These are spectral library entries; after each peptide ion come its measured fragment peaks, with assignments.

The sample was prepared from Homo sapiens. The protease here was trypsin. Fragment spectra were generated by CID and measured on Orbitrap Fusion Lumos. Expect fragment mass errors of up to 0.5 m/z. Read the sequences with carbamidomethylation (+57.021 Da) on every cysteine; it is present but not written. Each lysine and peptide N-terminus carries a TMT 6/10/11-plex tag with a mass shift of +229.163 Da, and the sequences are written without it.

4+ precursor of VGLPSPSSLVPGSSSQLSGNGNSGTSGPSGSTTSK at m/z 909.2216
376.21	102	y1
459.90	70	?
463.28	144	y2
468.91	55	?
497.45	76	y8²⁺
499.36	142	b3
525.47	355	?
526.27	39	?
534.51	117	b9²⁺
564.37	120	y3
569.14	44	?
584.02	400	b10²⁺
657.29	56	?
665.41	132	y4
683.38	136	b5
744.38	46	?
752.48	54	?
777.62	49	?
805.79	43	?
809.44	62	y6
811.74	167	?
817.69	119	?
823.63	65	?
844.55	38	?
862.86	73	y17²⁺
863.50	70	?
873.45	347	?
888.37	42	?
891.51	47	?
895.98	85	?
897.59	44	?
900.68	37	?
936.61	107	b8-H2O
937.58	38	b8-H2O+i
954.44	61	?
955.87	140	b18²⁺
963.19	59	y19²⁺
993.58	61	y8
994.59	54	?
1012.51	39	?
1018.59	70	?
1040.24	37	?
1046.12	80	?
1052.08	169	?
1058.20	37	?
1067.67	96	b9
1068.56	45	b9+i
1069.63	65	b21²⁺
1070.75	43	?
1075.46	65	?
1081.18	112	?
1087.37	92	?
1166.68	579	b10
1167.67	358	b10+i
1168.66	61	?
1170.64	40	?
1207.82	42	?
1216.88	144	?
1217.65	81	?
1225.83	382	?
1226.54	147	?
1234.84	999	y25²⁺
1235.68	178	?
1284.19	85	?
P(correct): 99%

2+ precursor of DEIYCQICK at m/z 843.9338
345.19	242	b1
358.25	59	y1-H2O
376.29	225	y1
446.28	153	a2
471.31	70	?
474.23	619	b2
530.82	78	?
536.30	645	y2
559.38	140	a3
587.30	522	b3
608.82	76	?
627.18	59	?
649.37	341	y3
685.23	55	?
722.45	107	?
734.38	162	?
735.42	157	?
742.52	59	?
750.35	430	b4
760.42	54	y4-NH3
765.12	121	?
766.44	66	?
777.42	300	y4
780.47	77	?
781.41	67	?
798.45	336	?
811.88	94	?
819.49	92	?
821.21	56	?
822.70	143	?
826.08	64	?
826.94	69	?
834.75	63	?
835.38	407	precursor-H2O²⁺
882.38	85	a5
906.45	63	?
907.45	59	?
910.41	197	b5
927.40	50	?
937.52	640	y5
947.42	71	?
952.46	98	?
953.42	140	?
1010.44	83	a6
1038.49	456	b6
1060.57	110	?
1100.51	999	y6
1101.43	81	y6+i
1123.37	72	?
1151.51	496	b7
1213.64	483	y7
1215.53	73	?
1216.56	131	?
1311.55	253	b8
1329.64	114	?
1342.65	328	y8
1439.70	49	?
1457.63	266	?
1511.69	60	?
1528.69	488	?
1529.69	528	?
1530.69	191	?
1531.68	374	?
1532.66	425	?
P(correct): 99%

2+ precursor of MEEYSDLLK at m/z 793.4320
230.18	50	?
333.24	29	a1
361.17	85	b1
376.29	294	y1
462.24	46	a2
489.36	190	y2
490.22	181	b2
539.33	28	?
591.29	55	a3
601.53	18	?
602.46	835	y3
603.41	26	y3+i
619.29	283	b3
678.89	16	?
684.21	23	?
699.46	20	y4-H2O
714.60	52	?
715.46	36	?
717.49	97	y4
724.65	16	?
736.93	18	?
748.44	21	?
754.27	42	a4
755.30	21	?
761.45	156	?
770.46	18	?
771.88	25	?
775.78	51	?
777.89	18	?
781.51	20	?
782.33	141	b4
784.47	182	precursor-H2O²⁺
804.49	135	y5
847.01	36	?
869.37	74	b5
886.36	22	?
887.40	29	?
920.41	31	?
966.46	34	b6-H2O
967.56	297	y6
968.34	17	?
983.62	26	?
984.48	999	b6
985.70	21	?
1001.78	37	?
1078.60	56	y7-H2O
1096.61	212	y7
1097.54	236	b7
1182.59	28	a8
1207.65	25	y8-H2O
1210.59	243	b8
1225.64	179	y8
1228.57	55	?
1356.70	142	?
1357.58	18	?
1410.69	47	?
1411.68	37	?
1413.67	34	?
1427.65	242	?
1428.66	296	?
1429.69	133	?
1430.70	143	?
1431.73	186	?
1432.57	16	?
P(correct): 99%

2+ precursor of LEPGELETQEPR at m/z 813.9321
230.15	30	?
255.07	23	y2-NH3
272.15	192	y2
315.22	57	a1
343.28	138	b1
376.29	22	?
377.31	14	?
444.33	117	a2
471.24	19	?
472.29	492	b2
476.33	26	?
626.42	21	b4
630.32	200	y5
674.35	35	?
675.30	50	?
710.83	20	?
723.54	16	?
724.20	24	?
724.88	101	?
727.40	22	a5
755.42	187	b5
756.54	20	b5+i
759.45	38	y6
765.03	20	?
781.92	71	?
783.41	56	?
791.98	64	?
792.95	24	?
796.11	59	?
797.29	39	?
805.04	158	precursor-H2O²⁺
868.49	68	b6
872.46	125	y7
884.35	17	?
942.45	16	?
969.53	16	?
997.55	210	b7
1058.50	41	y9
1080.63	15	b8-H2O
1098.63	35	b8
1137.51	23	y10-H2O
1151.51	23	?
1155.59	999	y10
1156.66	56	y10+i
1208.66	18	b9-H2O
1226.68	67	b9
1234.56	15	?
1251.56	22	?
1266.58	46	y11-H2O
1284.59	201	y11
1285.44	17	y11+i
1311.61	16	?
1327.69	30	a10
1337.68	24	b10-H2O
1355.64	507	b10
1356.36	42	?
1397.65	60	?
1452.80	16	b11
1454.67	25	?
1468.66	67	?
1469.66	95	?
1470.69	53	?
1471.67	64	?
1472.63	62	?
P(correct): 99%

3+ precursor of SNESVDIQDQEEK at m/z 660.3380
244.12	52	?
357.16	43	?
364.92	49	?
372.10	48	?
373.06	106	?
373.97	39	?
376.33	428	y1
377.30	103	y1+i
381.96	60	?
421.93	47	?
430.55	64	?
431.39	172	b6²⁺
439.48	154	y5²⁺
473.54	39	?
485.35	46	?
487.62	232	b7²⁺
488.28	241	?
494.63	122	?
501.16	50	?
502.16	46	?
503.48	235	y6²⁺
505.33	705	y2
506.32	263	y2+i
552.03	88	b8²⁺
559.66	45	?
560.27	127	b3
598.08	42	?
600.42	75	b9-H2O²⁺
609.52	118	b9²⁺
616.32	52	y3-H2O
617.58	116	y8²⁺
630.24	45	b4-NH3
634.32	355	y3
635.33	209	?
647.31	65	b4
648.78	155	?
673.60	64	?
728.57	35	?
729.30	140	?
730.15	61	?
737.72	177	b11²⁺
738.36	999	?
745.41	44	y4-NH3
746.37	335	b5
747.37	204	b5+i
762.37	104	y4
763.42	56	y4+i
802.91	188	?
859.32	66	y5-H2O
860.38	82	y5-NH3
861.39	377	b6
862.38	275	?
877.40	218	y5
878.40	187	?
974.47	341	b7
975.44	342	?
976.42	41	?
988.41	40	?
1005.45	76	y6
1006.47	85	?
1102.56	150	b8
1103.49	204	?
1217.47	39	b9
1218.52	62	?
P(correct): 99%